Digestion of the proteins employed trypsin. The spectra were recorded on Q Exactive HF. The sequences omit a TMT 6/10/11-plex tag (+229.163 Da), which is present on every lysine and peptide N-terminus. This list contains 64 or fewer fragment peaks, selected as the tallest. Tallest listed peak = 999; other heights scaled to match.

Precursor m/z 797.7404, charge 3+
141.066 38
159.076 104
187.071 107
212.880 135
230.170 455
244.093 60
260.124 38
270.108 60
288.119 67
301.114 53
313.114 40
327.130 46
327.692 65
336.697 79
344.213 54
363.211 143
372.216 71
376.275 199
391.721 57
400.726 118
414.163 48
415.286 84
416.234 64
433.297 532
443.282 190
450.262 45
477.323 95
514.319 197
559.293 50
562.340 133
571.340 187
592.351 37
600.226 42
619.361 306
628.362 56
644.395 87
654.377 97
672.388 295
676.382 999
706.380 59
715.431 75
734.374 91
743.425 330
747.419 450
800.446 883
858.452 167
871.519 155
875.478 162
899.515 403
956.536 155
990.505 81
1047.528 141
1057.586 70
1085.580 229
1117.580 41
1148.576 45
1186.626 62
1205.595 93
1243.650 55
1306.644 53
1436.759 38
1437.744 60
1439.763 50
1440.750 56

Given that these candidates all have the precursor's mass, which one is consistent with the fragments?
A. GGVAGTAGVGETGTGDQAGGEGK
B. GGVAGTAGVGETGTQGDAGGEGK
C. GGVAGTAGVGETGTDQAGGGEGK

A; GGVAGTAGVGETGTGDQAGGEGK. The b and y ion matches total 24 for A, 22 for B and 21 for C.

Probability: 99%
Marked peaks: 141.066 [internal GT-18], 159.076 [internal GT], 187.071 [internal GE], 230.170 [cleaved tag], 244.093 [internal DQ], 260.124 [internal TGT], 270.108 [internal GET-18], 288.119 [internal GET], 301.114 [internal GDQ], 344.213 [b(2)], 376.275 [y(1)], 415.286 [a(3)], 433.297 [y(2)], 443.282 [b(3)], 514.319 [b(4)], 562.340 [y(3)], 571.340 [b(5)], 619.361 [y(4)], 644.395 [a(6)], 654.377 [b(6)-18], 672.388 [b(6)], 676.382 [y(5)], 715.431 [a(7)], 743.425 [b(7)], 747.419 [y(6)], 800.446 [b(8)], 858.452 [y(7)-17], 871.519 [a(9)], 875.478 [y(7)], 899.515 [b(9)], 956.536 [b(10)], 990.505 [y(8)], 1047.528 [y(9)], 1057.586 [a(11)], 1085.580 [b(11)], 1148.576 [y(10)], 1186.626 [b(12)], 1205.595 [y(11)], 1243.650 [b(13)], 1306.644 [y(12)]